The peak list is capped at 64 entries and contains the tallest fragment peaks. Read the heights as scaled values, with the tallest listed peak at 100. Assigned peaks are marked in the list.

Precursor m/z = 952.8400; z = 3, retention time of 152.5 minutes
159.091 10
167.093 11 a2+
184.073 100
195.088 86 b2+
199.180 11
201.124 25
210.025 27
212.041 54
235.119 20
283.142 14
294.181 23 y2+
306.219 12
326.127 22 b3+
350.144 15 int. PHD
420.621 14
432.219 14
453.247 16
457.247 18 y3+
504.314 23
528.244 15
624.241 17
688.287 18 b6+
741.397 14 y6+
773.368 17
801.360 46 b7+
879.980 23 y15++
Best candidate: GHMTNFLPSIPHDVVLMLINAVYFK (0.90)
PTMs: none | Theoretical neutral mass: 2855.4866 Da | Precursor error: +4.0 ppm | Share of listed intensity explained: 41% | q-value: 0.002 | Species: Salmo salar | Precursor neutral mass: 2855.498 Da

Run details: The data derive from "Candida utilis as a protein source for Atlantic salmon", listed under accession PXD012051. Species sampled: Salmo salar. Recorded for this sample: material: blood plasma. Protease used: trypsin. For these measurements the instrument was Q Exactive.